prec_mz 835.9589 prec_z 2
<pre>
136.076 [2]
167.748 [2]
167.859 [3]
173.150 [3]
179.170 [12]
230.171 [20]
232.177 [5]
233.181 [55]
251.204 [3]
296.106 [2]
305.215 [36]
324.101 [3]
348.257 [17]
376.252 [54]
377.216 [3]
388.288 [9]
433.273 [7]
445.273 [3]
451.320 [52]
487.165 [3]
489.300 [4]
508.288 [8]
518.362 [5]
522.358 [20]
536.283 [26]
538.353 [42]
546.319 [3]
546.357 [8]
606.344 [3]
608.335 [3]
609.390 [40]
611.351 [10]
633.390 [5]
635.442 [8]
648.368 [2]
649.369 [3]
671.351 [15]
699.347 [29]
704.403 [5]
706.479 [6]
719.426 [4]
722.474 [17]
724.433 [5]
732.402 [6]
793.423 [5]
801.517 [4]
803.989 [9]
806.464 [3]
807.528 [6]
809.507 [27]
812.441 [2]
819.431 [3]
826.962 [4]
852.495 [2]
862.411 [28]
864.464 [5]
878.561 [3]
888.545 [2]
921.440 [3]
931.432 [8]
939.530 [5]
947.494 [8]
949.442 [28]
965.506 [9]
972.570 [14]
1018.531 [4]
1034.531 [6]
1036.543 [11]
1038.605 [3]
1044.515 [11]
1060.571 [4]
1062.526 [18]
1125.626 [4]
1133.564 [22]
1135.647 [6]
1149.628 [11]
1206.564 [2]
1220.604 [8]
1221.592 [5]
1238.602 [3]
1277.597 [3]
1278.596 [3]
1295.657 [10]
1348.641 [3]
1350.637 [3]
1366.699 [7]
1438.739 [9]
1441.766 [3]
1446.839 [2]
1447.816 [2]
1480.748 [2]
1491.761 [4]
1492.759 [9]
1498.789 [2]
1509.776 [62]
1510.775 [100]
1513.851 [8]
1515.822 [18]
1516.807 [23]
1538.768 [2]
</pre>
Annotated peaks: imm Y = 136.076, internal-C(cam)Y-CO = 296.106, whole tag = 305.215, internal-C(cam)Y = 324.101, a1 = 348.257, b1 = 376.252, y1 = 451.320, internal-C(cam)YY = 487.165, a2 = 508.288, b2 = 536.283, y2 = 538.353, y3 = 609.390, a3 = 671.351, b3 = 699.347, y4 = 722.474, y5 = 809.507, b4 = 862.411, b5-H2O = 931.432, b5 = 949.442, y6 = 972.570, a6 = 1034.531, b6-H2O = 1044.515, b6 = 1062.526, b7 = 1133.564, b8 = 1220.604, y8 = 1295.657
Candidate sequences:
  (tmtpro)-AC(cam)YYSLASK(tmtpro), 0.99
Chemical formula: C63[13C]14H121N13[15N]4O21S
Monoisotopic mass: 1669.8995 Da
Matched intensity: 46%
Protein's organism: Homo sapiens
Precursor neutral mass: 1669.903 Da
Order not fixed by the main ion series: none

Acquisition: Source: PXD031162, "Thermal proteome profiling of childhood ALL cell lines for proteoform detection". Sampled organism(s): Homo sapiens. Recorded for this sample: material: cells; health: childhood B cell precursor acute lymphoblastic leukemia; extract: soluble protein after heat treatment; fraction: 56. Digestion: trypsin. MS2 spectra: HCD, acquired on Q Exactive HF.